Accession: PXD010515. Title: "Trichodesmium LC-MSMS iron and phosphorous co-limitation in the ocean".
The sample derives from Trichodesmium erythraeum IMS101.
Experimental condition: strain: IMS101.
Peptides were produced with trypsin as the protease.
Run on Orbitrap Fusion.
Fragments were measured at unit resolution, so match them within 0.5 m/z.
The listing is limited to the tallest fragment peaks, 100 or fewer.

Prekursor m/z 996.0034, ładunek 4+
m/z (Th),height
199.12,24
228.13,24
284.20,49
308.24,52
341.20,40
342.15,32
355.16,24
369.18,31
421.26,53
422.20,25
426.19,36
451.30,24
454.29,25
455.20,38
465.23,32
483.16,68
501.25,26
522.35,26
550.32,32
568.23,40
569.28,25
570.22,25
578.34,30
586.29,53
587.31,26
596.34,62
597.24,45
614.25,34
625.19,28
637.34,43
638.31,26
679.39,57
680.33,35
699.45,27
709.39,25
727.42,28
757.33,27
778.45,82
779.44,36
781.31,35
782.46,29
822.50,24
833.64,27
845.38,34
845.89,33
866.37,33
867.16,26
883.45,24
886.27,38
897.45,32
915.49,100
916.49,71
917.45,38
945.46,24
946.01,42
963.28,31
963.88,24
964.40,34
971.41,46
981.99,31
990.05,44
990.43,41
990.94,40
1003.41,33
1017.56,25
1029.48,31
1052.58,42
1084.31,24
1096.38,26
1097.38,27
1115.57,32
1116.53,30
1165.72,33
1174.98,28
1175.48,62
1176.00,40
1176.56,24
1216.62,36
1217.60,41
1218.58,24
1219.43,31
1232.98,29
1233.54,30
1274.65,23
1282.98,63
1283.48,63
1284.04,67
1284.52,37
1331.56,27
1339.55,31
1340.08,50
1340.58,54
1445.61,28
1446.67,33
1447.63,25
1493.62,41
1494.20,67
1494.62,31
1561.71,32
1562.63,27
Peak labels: y3 = 451.30, y4 = 550.32, y5 = 679.39, y6 = 778.45, y7 = 915.49, y9 = 1115.57, y10 = 1216.62, y11 = 1331.56, y12 = 1446.67, y13 = 1561.71, y16++ = 945.46, y21++ = 1175.48, y22++ = 1232.98, y23++ = 1282.98, y24++ = 1340.08, y27++ = 1493.62, b6 = 501.25, b7 = 614.25, b8 = 727.42, b10 = 897.45, b8-H2O = 709.39, b9-H2O = 822.50, a8 = 699.45, y6 iso1 = 779.44, y7 iso1 = 916.49, y12 iso1 = 1447.63, y13 iso1 = 1562.63
Interpretation: EGSLGGIIIGVPPIITDGGDDDSLKDDDTSIHVEVLYR 0.99
Elemental formula: C173H278N44O63 | Theoretical neutral mass: 3979.9902 Da | Intensity explained: 29% | Backbone bonds with an ion: 20 of 37 | Protein: Carbohydrate-selective porin OprB (Tery_4465, Q10WC2) | Residues: 496-533 | Residues the ladder does not order: E1-G6, I9-G10, P12-I14, G18-D22, S23-K25, S30-I31, L36-R38